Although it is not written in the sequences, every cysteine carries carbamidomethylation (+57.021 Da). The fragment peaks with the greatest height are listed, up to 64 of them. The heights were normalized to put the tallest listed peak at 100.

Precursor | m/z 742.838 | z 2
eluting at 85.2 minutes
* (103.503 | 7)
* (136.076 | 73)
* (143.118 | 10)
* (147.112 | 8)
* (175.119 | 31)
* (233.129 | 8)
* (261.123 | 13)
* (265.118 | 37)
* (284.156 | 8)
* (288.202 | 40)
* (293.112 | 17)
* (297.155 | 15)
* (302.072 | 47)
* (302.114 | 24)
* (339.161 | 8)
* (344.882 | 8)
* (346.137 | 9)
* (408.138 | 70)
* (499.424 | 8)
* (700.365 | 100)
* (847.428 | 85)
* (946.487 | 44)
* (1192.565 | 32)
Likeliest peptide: YEDMVFPAEDIR (secure, 99%)
Cleavages seen: 7 of 11; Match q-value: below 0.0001; Source protein: XRE family transcriptional regulator (BSQ49_04910, A0A3Q8CXE8); Position in protein: 212-223; Measured neutral mass: 1483.661 Da; Stretches of unproven order: Y1-E2, P7-D10
Explained peaks:
175.119	y1
288.202	y2
700.365	y6
847.428	y7
946.487	y8
1192.565	y10
293.112	b2
408.138	b3
265.118	a2
136.076	imm(Y)

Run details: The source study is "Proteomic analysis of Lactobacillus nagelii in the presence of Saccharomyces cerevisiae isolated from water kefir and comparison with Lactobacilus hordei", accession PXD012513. Sample details: organism: Liquorilactobacillus hordei; strain: TMW 1.1822; material: whole culture cells; treatment: none (single culture); time: 10 hour; medium: water kefir medium. The peptides come from proteins digested with trypsin. The spectra come from Q Exactive HF, and fragmentation was by HCD.